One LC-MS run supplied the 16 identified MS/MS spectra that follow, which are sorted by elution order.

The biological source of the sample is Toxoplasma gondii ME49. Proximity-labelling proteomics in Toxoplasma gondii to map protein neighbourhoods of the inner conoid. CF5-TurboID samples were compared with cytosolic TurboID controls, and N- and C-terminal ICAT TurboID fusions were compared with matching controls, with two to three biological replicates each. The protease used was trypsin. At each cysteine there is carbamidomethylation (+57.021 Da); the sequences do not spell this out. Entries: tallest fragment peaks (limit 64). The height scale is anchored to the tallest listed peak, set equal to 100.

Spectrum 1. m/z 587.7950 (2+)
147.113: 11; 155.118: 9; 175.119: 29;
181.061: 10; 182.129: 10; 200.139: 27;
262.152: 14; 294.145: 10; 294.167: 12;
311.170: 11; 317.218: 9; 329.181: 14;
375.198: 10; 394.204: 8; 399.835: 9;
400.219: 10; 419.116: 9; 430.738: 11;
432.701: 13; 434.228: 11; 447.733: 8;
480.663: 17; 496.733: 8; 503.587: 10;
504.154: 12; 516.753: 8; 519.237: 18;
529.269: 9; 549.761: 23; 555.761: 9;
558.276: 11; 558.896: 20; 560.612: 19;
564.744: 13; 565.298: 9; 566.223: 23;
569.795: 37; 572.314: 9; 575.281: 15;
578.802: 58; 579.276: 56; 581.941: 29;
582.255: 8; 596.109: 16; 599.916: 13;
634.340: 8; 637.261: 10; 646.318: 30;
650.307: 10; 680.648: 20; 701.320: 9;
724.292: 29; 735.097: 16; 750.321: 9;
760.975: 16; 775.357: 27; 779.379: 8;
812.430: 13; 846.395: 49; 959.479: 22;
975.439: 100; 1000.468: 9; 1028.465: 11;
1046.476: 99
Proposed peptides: {"KAEAEAAEAER": "probable, 90%", "KAEDQENKGR": "unlikely, 5%"}
More than one sequence is compatible with the scan.
PTMs: none; Elemental formula: C47H79N15O20; Precursor mass error: +10.9 ppm; Measured neutral mass: 1173.575 Da
Peak assignments for the leading candidate: y_1 at 175.12; b_2-18 at 182.13; b_2 at 200.14; b_3-18 at 311.17; b_3 at 329.18; y_3 at 375.20; b_4 at 400.22; b_5 at 529.27; y_5 at 575.28; precursor-17^2 at 579.28; y_6 at 646.32; y_7 at 775.36; y_8 at 846.40; y_9 at 975.44; b_10 at 1000.47; y_10-18 at 1028.47; y_10 at 1046.48

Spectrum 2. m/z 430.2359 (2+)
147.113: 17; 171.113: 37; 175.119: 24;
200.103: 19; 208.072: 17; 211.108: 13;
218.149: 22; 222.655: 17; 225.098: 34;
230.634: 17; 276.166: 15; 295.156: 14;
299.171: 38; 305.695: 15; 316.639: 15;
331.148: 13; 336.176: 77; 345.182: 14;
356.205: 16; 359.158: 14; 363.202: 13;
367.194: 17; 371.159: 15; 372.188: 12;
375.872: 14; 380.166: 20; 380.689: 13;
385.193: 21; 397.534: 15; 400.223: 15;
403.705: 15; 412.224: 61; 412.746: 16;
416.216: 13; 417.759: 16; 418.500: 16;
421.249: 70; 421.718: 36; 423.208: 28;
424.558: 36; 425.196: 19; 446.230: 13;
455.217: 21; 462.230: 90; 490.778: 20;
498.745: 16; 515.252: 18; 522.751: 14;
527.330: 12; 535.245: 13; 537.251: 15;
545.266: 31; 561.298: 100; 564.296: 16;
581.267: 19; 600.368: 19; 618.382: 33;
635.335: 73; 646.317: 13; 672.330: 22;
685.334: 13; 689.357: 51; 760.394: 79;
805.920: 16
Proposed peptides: {"VAQVGETR": "confident, 99%"}
PTMs: none; Elemental formula: C35H62N12O13; Precursor mass error: +1.5 ppm; Protein: Uncharacterized protein (TGME49_222050, S8GJL0); Protein's organism: Toxoplasma gondii; Measured neutral mass: 858.457 Da
Peak assignments: b_2 at 171.11; y_1 at 175.12; y_2 at 276.17; b_3 at 299.17; y_6-18^2 at 336.18; y_6^2 at 345.18; y_7-17^2 at 372.19; precursor-17^2 at 421.72; y_4 at 462.23; y_5 at 561.30; y_6-17 at 672.33; y_6 at 689.36; y_7 at 760.39

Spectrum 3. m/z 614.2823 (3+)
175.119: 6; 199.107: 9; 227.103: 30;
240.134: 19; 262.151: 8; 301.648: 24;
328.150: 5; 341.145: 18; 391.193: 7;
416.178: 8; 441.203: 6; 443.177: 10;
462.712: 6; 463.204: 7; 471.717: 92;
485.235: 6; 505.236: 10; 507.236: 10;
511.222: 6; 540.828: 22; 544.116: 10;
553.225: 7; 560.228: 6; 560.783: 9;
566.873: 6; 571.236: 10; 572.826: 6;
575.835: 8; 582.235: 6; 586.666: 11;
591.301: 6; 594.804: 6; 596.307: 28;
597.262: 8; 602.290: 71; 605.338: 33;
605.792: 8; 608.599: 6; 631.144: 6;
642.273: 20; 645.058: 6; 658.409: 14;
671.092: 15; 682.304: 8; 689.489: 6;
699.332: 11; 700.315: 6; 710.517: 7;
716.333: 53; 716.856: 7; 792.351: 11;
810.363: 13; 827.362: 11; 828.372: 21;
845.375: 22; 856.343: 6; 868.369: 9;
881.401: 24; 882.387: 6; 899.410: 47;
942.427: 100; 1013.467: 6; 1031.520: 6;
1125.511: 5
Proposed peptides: {"EKPETDQAPENPNESR": "confident, 99%"}
PTMs: none; Elemental formula: C74H117N23O32; Precursor mass error: +0.9 ppm; Protein: GYF domain-containing protein (TGME49_315700, A0A125YLC1); Protein's organism: Toxoplasma gondii; Measured neutral mass: 1839.825 Da
Peak assignments: y_1 at 175.12; int PE-28 at 199.11; int PE at 227.10; b_2-18 at 240.13; y_2 at 262.15; y_5^2 at 301.65; int PET at 328.15; int PEN at 341.15; y_3 at 391.19; int TDQA at 416.18; b_8-18^2 at 441.20; int PETD at 443.18; y_8-18^2 at 462.71; y_8-17^2 at 463.20; y_8^2 at 471.72; y_4 at 505.24; y_9^2 at 507.24; int PETDQ at 571.24; y_5 at 602.29; int PETDQA at 642.27; b_6-18 at 682.30; b_6 at 700.32; y_6 at 716.33; y_14^2 at 792.35; b_7-18 at 810.36; y_7-18 at 827.36; b_7 at 828.37; y_7 at 845.38; b_8-18 at 881.40; b_8-17 at 882.39; b_8 at 899.41; y_8 at 942.43; y_9 at 1013.47; b_10 at 1125.51

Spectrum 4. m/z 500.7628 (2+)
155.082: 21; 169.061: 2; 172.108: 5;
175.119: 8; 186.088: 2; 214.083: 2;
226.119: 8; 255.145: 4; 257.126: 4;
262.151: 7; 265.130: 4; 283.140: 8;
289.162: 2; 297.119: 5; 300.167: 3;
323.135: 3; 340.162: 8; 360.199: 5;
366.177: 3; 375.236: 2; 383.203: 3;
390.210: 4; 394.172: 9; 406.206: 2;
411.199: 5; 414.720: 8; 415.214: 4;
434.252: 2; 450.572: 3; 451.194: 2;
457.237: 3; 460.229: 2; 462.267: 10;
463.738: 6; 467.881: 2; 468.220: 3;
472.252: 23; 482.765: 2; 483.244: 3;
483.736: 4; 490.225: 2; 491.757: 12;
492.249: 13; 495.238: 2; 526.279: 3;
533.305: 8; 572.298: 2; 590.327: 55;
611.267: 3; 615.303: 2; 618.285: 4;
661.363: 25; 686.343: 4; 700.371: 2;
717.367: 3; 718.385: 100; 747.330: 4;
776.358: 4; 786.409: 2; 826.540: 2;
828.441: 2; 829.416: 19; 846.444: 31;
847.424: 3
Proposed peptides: {"GPQGAGASLSR": "confident, 99%"}
PTMs: none; Elemental formula: C40H69N15O15; Precursor mass error: +1.3 ppm; Protein: Uncharacterized protein (TGME49_235420, S8GE84); Protein's organism: Toxoplasma gondii; Measured neutral mass: 999.511 Da
Peak assignments: b_2 at 155.08; y_1 at 175.12; int QG at 186.09; int PQ at 226.12; a_3 at 255.15; int QGA at 257.13; y_2 at 262.15; b_3-18 at 265.13; b_3 at 283.14; b_4-17 at 323.14; b_4 at 340.16; y_3 at 375.24; a_5 at 383.20; b_5-17 at 394.17; b_5 at 411.20; y_9-18^2 at 414.72; y_9-17^2 at 415.21; b_6-17 at 451.19; y_4 at 462.27; y_10-17^2 at 463.74; b_6 at 468.22; y_10^2 at 472.25; precursor-18^2 at 491.76; precursor-17^2 at 492.25; y_5 at 533.31; y_6 at 590.33; y_7 at 661.36; y_8-18 at 700.37; y_8 at 718.39; y_9-18 at 828.44; y_9-17 at 829.42; y_9 at 846.44

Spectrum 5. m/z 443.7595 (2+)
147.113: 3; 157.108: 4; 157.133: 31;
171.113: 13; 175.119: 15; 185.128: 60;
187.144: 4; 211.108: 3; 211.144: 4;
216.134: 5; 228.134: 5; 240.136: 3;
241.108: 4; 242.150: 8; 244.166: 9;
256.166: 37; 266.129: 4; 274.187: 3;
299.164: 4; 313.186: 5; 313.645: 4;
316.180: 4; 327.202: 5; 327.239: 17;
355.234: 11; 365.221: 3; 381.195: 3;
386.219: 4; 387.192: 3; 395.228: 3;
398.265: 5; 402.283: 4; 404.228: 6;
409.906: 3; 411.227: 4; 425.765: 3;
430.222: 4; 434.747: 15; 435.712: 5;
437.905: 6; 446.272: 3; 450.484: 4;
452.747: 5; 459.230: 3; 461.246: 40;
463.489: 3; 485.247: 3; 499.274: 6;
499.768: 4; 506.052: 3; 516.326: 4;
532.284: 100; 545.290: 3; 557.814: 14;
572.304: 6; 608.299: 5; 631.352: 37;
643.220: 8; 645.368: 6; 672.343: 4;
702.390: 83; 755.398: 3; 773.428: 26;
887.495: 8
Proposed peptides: {"LAAVAGTQR": "confident, 99%"}
PTMs: none; Elemental formula: C37H67N13O12; Precursor mass error: +1.4 ppm; Protein: Uncharacterized protein (TGME49_248680, S8G9R0); Protein's organism: Toxoplasma gondii; Measured neutral mass: 885.504 Da
Peak assignments: y_1-18 at 157.11; a_2 at 157.13; int AV at 171.11; y_1 at 175.12; b_2 at 185.13; int VAG at 228.13; int AAV at 242.15; b_3 at 256.17; int AAVA at 313.19; y_6^2 at 316.18; a_4 at 327.24; b_4 at 355.23; y_3-18 at 386.22; y_3 at 404.23; y_4 at 461.25; y_5 at 532.28; y_6 at 631.35; y_7 at 702.39; y_8 at 773.43
Apparently also in the isolation window: SKVQEIENVKR (3+), giving b_2 at 216.13; y_3 at 402.28; y_4 at 516.33; b_5 at 572.30; y_5 at 645.37; y_7 at 887.50

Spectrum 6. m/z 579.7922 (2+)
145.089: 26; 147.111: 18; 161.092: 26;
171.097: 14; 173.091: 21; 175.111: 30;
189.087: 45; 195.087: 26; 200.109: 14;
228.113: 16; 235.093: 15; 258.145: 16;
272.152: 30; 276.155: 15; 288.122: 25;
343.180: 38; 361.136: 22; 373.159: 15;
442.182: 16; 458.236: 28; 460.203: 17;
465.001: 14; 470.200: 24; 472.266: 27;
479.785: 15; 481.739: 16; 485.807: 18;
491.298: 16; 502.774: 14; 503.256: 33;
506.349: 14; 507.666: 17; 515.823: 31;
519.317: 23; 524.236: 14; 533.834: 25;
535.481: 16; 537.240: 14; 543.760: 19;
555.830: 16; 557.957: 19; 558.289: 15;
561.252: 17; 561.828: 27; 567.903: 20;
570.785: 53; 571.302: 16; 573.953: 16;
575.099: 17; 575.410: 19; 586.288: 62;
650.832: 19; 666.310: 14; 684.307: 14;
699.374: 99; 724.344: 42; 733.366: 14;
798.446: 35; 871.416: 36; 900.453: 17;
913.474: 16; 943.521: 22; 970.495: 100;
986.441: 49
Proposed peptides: {"STGDVIQDAPR": "confident, 99%"}
PTMs: none; Elemental formula: C47H79N15O19; Precursor mass error: +1.9 ppm; Protein: Sec7 domain-containing protein (TGME49_266830, S8EVZ6); Protein's organism: Toxoplasma gondii; Measured neutral mass: 1157.570 Da
Peak assignments: a_2 at 161.09; b_2 at 189.09; b_4 at 361.14; y_4 at 458.24; b_5 at 460.20; precursor-18^2 at 570.79; y_5 at 586.29; y_6 at 699.37; y_7 at 798.45; y_8 at 913.47; y_9 at 970.50

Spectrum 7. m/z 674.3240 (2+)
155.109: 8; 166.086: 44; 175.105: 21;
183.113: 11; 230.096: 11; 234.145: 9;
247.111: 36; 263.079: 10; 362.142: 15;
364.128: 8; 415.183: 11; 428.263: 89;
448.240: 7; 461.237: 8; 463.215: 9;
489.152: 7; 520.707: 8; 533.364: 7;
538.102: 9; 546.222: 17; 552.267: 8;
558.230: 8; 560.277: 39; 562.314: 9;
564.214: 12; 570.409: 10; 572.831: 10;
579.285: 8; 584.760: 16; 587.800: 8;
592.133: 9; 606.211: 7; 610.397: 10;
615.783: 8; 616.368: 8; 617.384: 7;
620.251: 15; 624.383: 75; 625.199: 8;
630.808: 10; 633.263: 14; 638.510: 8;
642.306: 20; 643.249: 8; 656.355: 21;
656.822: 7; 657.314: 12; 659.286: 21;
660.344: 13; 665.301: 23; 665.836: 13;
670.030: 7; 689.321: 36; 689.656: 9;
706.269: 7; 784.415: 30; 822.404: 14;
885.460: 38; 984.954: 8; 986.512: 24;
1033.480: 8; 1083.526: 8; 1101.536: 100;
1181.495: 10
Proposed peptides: {"VM[Oxidation]DTTCPVPGVR": "confident, 99%"}
PTMs: oxidation on M2; Elemental formula: C55H94N16O19S2; Precursor mass error: +0.9 ppm; Protein: AP2 domain transcription factor AP2XII-1 (AP2XII1, S8EQW3); Protein's organism: Toxoplasma gondii; Measured neutral mass: 1346.633 Da
Peak assignments: b_2-64 at 183.11; b_2 at 247.11; b_3 at 362.14; y_4 at 428.26; b_5-18 at 546.22; y_11-18^2 at 615.78; y_6 at 624.38; y_7 at 784.42; y_8 at 885.46; y_9 at 986.51; y_10-18 at 1083.53; y_10 at 1101.54

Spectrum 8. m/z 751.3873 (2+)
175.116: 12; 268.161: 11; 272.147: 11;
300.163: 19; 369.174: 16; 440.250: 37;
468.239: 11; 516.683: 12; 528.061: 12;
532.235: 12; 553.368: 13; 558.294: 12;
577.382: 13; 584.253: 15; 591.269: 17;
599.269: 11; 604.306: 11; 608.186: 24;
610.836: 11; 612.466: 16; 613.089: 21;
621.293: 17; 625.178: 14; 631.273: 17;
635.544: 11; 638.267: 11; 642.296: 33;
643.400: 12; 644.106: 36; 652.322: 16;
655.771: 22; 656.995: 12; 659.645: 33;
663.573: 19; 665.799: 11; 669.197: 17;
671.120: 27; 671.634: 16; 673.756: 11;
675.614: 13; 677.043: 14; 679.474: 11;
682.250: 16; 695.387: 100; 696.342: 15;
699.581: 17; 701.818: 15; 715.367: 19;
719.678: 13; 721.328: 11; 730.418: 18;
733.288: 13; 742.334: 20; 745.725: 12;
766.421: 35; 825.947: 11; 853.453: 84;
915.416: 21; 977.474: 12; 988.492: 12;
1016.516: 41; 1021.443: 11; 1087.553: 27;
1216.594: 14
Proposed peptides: {"VSVEAYSAPSAPPAR": "confident, 99%"}
PTMs: none; Elemental formula: C66H104N18O22; Precursor mass error: +1.9 ppm; Protein: Trs120/TRAPPC9 first Ig-like domain-containing protein (TGME49_268330, S8GIF5); Protein's organism: Toxoplasma gondii; Measured neutral mass: 1500.760 Da
Peak assignments: y_7 at 695.39; y_8 at 766.42; y_9 at 853.45; y_10 at 1016.52; y_11 at 1087.55; y_12 at 1216.59

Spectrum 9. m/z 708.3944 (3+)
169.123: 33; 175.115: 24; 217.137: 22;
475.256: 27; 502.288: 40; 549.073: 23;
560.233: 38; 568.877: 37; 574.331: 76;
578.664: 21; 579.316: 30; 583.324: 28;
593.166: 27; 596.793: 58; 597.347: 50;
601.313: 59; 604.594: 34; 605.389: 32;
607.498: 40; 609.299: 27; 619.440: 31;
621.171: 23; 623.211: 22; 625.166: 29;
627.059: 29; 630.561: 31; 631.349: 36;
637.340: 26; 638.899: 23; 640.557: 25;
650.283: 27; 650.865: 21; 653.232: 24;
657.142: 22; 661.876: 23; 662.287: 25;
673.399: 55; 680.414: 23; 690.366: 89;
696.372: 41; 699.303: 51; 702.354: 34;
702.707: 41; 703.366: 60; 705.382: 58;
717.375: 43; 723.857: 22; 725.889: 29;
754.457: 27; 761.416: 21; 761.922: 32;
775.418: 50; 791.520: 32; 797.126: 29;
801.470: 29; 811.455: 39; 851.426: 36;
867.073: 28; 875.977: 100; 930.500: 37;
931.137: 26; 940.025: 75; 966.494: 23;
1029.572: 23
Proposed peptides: {"LMKEVLHDKVEQVVVSNR": "confident, 99%"}
PTMs: none; Elemental formula: C92H159N27O28S; Precursor mass error: +2.1 ppm; Protein: Heat shock protein HSP90 (HSP90, A0A125YVB7); Protein's organism: Toxoplasma gondii; Measured neutral mass: 2122.161 Da
Peak assignments: a_2 at 217.14; y_5 at 574.33; b_5-18 at 583.32; y_6 at 673.40; y_12-18^2 at 696.37; y_12^2 at 705.38; b_12-17^2 at 717.38; b_12^2 at 725.89; y_13^2 at 761.92; b_13^2 at 775.42; y_14^2 at 811.46; y_15^2 at 875.98; y_8 at 930.50; y_16^2 at 940.03; y_9 at 1029.57

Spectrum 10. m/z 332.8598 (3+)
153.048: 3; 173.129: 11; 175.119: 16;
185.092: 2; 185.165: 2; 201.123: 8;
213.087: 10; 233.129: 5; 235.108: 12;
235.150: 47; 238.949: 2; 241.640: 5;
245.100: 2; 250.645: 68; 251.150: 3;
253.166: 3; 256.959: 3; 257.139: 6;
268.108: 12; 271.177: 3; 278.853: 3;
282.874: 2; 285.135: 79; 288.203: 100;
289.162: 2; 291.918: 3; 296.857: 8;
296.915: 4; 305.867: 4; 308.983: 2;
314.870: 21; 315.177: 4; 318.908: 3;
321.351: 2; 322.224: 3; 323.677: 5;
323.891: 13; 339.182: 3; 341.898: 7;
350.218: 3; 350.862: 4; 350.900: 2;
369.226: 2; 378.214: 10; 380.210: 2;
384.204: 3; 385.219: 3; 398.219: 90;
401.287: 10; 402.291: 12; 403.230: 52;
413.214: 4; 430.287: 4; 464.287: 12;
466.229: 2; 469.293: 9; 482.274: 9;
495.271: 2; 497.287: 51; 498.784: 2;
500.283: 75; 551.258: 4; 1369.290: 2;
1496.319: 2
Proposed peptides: {"FHIVPDLR": "confident, 99%"}
PTMs: none; Elemental formula: C47H73N13O11; Precursor mass error: +2.3 ppm; Protein: Uncharacterized protein (TGME49_309600, A0A125YR84); Protein's organism: Toxoplasma gondii; Measured neutral mass: 995.558 Da
Peak assignments: y_1 at 175.12; int PD-28 at 185.09; int PD at 213.09; y_4-18^2 at 241.64; y_4^2 at 250.65; int HI at 251.15; a_2 at 257.14; y_2-17 at 271.18; b_2 at 285.14; y_2 at 288.20; int HIV at 350.22; b_3-18 at 380.21; y_3-18 at 385.22; b_3 at 398.22; y_3 at 403.23; a_4 at 469.29; y_4-18 at 482.27; b_4 at 497.29; precursor^2 at 498.78; y_4 at 500.28

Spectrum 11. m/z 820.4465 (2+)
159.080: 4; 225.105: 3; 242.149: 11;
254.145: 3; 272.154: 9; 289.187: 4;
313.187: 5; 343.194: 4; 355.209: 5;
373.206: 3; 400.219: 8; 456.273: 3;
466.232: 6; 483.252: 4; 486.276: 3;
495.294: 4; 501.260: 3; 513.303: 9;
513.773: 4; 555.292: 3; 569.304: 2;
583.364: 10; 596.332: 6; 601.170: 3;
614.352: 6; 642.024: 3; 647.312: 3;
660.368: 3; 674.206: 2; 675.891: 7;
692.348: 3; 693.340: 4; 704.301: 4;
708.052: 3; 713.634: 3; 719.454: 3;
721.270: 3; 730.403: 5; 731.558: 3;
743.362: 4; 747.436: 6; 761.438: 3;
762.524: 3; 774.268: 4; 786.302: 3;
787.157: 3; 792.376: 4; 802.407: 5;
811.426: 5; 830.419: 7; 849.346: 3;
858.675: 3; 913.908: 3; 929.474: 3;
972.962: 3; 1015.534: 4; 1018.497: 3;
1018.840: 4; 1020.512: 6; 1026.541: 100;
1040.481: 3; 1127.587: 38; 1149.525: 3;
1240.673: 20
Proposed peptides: {"SALQLTPVSCPPLTR": "probable, 90%"}
PTMs: only the fixed ones; Elemental formula: C71H122N20O22S; Precursor mass error: +1.3 ppm; Protein: Uncharacterized protein (TGME49_280590, A0A125YM71); Protein's organism: Toxoplasma gondii; Measured neutral mass: 1638.878 Da
Peak assignments: int LQ at 242.15; int ALQ at 313.19; b_4 at 400.22; b_5-18 at 495.29; b_5 at 513.30; y_9^2 at 513.77; y_10-18^2 at 555.29; b_6 at 614.35; y_7 at 830.42; y_9 at 1026.54; y_10 at 1127.59; y_11 at 1240.67

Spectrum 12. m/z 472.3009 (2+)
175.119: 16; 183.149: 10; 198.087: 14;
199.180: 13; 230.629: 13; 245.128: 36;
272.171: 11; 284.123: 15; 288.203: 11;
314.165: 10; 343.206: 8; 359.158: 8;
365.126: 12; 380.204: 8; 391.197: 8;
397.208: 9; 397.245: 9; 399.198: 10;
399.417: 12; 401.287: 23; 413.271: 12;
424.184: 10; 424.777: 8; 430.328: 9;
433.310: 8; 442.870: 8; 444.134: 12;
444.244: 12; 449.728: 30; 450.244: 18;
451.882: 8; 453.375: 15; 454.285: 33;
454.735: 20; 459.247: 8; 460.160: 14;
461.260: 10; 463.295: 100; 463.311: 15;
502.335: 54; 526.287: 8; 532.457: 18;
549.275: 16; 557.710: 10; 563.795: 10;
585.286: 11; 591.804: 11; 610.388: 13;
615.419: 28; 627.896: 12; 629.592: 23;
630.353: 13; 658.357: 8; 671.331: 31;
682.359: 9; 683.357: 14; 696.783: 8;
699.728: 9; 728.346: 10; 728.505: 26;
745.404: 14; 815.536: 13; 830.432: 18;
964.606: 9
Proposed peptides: {"QSLLTLLR": "confident, 99%"}
PTMs: none; Elemental formula: C42H78N12O12; Precursor mass error: +1.1 ppm; Protein: Non-specific serine/threonine protein kinase (TGME49_268370, S8F440); Protein's organism: Toxoplasma gondii; Measured neutral mass: 942.587 Da
Peak assignments: y_1 at 175.12; b_2-18 at 198.09; y_2 at 288.20; y_3 at 401.29; precursor-18^2 at 463.30; y_4 at 502.34; b_5-17 at 526.29; y_5 at 615.42; y_6 at 728.51; y_7 at 815.54

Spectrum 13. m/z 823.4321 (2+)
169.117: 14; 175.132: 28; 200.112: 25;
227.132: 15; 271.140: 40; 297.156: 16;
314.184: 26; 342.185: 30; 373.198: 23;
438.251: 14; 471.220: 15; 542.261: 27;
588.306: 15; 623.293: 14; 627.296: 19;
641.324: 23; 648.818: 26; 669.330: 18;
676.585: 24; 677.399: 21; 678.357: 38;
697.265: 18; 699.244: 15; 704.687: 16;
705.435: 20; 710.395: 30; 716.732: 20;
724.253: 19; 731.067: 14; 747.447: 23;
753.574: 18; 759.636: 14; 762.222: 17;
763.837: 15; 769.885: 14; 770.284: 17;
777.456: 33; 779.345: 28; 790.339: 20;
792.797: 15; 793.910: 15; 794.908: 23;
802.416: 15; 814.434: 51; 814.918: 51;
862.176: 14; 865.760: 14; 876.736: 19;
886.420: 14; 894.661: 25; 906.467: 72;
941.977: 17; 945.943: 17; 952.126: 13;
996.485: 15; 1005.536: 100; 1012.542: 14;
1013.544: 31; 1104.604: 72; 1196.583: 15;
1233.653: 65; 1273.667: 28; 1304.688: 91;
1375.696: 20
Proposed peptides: {"GAAAAAEVVEVQEFVR": "confident, 99%"}
PTMs: none; Elemental formula: C72H116N20O24; Precursor mass error: +1.5 ppm; Protein: Signal peptidase (TGME49_214090, S8EZH5); Protein's organism: Toxoplasma gondii; Measured neutral mass: 1644.850 Da
Peak assignments: b_4 at 271.14; b_7 at 542.26; b_8 at 641.32; y_5 at 678.36; precursor-18^2 at 814.43; precursor-17^2 at 814.92; y_7 at 906.47; y_8 at 1005.54; y_9 at 1104.60; y_10 at 1233.65; y_11 at 1304.69

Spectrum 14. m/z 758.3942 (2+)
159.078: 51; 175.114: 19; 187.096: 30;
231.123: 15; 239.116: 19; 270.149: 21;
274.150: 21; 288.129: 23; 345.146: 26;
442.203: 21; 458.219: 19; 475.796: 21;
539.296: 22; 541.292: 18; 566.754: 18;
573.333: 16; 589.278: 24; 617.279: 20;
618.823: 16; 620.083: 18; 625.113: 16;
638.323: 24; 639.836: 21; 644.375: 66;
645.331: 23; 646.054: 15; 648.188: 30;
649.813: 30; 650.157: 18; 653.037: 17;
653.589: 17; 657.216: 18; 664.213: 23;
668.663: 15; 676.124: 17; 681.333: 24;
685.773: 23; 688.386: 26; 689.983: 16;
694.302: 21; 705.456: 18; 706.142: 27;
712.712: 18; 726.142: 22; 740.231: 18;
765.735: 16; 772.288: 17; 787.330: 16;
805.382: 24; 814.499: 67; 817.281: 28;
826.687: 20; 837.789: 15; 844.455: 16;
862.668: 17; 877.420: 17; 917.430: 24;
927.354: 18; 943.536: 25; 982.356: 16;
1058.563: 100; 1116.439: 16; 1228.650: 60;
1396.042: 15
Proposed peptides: {"TGEGIDEGIAWLVR": "probable, 90%"}
PTMs: none; Elemental formula: C67H106N18O22; Precursor mass error: +0.6 ppm; Protein: ADP-ribosylation factor family protein (TGME49_291800, A0A125YHK6); Protein's organism: Toxoplasma gondii; Measured neutral mass: 1514.774 Da
Peak assignments: b_2 at 159.08; b_4 at 345.15; b_5 at 458.22; y_7 at 814.50; y_8 at 943.54; y_9 at 1058.56; y_11 at 1228.65

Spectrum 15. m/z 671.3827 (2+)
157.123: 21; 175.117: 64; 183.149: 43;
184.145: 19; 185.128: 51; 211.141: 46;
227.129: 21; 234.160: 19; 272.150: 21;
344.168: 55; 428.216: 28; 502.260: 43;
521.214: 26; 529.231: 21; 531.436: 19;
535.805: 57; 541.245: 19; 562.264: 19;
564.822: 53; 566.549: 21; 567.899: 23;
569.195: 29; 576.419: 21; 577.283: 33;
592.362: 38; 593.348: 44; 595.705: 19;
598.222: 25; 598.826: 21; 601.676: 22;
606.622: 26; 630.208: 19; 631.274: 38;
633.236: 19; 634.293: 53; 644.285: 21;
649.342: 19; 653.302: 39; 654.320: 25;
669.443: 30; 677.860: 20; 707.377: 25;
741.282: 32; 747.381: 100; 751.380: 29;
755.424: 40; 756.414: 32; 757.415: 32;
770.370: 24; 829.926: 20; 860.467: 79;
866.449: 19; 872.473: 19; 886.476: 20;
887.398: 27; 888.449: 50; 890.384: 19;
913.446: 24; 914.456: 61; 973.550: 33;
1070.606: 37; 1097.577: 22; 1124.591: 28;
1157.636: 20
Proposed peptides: {"ALSPLLLLDCAR": "confident, 99%"}
PTMs: only the fixed ones; Elemental formula: C59H104N16O17S; Precursor mass error: +1.7 ppm; Protein: Metallo-beta-lactamase domain-containing protein (TGME49_305640, S8F1R0); Protein's organism: Toxoplasma gondii; Measured neutral mass: 1340.751 Da
Peak assignments: y_1 at 175.12; b_2 at 185.13; y_4 at 521.21; y_9^2 at 535.81; y_5 at 634.29; y_6 at 747.38; y_7 at 860.47; y_8 at 973.55; y_9 at 1070.61; y_10 at 1157.64

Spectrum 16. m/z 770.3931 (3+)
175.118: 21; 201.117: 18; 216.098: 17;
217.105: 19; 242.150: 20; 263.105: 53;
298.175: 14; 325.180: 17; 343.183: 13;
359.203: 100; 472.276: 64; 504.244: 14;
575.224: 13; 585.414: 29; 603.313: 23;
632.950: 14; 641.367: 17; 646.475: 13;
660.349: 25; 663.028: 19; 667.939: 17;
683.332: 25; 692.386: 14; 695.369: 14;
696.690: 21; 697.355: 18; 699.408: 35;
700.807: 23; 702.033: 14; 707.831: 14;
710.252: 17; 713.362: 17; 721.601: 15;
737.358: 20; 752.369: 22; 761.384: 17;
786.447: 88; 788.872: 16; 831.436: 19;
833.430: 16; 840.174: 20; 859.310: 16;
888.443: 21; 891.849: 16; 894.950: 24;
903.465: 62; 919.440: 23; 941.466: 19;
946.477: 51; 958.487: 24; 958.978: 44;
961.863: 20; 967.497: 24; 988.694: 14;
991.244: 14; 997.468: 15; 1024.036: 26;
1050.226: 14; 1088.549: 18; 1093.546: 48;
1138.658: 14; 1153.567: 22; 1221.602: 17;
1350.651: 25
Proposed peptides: {"FDIQVDKIEQFCSNLLPSR": "confident, 99%"}
PTMs: only the fixed ones; Elemental formula: C102H161N27O32S; Precursor mass error: +2.3 ppm; Protein: Ribosomal protein RPS15A (RPS15A, A0A125YJX2); Protein's organism: Toxoplasma gondii; Measured neutral mass: 2308.157 Da
Peak assignments: y_1 at 175.12; int IQ at 242.15; b_2 at 263.11; int LPS at 298.18; y_3 at 359.20; b_4 at 504.24; b_5 at 603.31; y_6 at 699.41; y_7 at 786.45; y_15-17^2 at 894.95; y_15^2 at 903.47; b_15^2 at 919.44; y_8 at 946.48; y_16-18^2 at 958.49; y_16-17^2 at 958.98; y_16^2 at 967.50; y_17^2 at 1024.04; b_9 at 1088.55; y_9 at 1093.55; y_10 at 1221.60; y_11 at 1350.65